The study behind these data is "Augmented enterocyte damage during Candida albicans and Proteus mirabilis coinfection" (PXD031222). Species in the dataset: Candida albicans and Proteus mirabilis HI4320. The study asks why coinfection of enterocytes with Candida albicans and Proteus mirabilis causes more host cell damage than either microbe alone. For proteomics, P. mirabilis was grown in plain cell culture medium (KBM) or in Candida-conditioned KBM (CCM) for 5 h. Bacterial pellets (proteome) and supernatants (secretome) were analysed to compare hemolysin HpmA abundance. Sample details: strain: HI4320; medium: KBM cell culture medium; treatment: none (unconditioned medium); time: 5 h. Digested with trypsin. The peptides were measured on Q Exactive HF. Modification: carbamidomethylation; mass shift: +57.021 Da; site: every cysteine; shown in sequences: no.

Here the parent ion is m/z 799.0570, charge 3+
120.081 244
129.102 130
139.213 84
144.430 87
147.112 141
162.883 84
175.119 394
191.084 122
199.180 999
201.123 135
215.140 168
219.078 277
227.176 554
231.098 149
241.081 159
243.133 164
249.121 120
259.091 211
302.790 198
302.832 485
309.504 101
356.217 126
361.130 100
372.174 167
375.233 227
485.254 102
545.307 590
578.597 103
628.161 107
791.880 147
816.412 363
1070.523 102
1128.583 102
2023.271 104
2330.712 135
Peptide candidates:
- ILEEVNDQMSTYRPQSELSR	probable
Modifications: none
Monoisotopic mass: 2394.1485 Da
Mass error: +0.3 ppm
Share of listed intensity explained: 41%
Bonds covered: 7 of 19
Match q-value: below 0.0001
Protein match: FAD:protein FMN transferase (apbE, B4EUU0)
Residues whose order the peaks leave open: V5-D7, Q8-R13, P14-E17, L18-S19
Identified fragments: 175.119 y1+, 199.180 a2+, 227.176 b2+, 356.217 b3+, 372.174 internal-LEE, 375.233 y3+, 485.254 b4+, 791.880 y13++, 816.412 y7+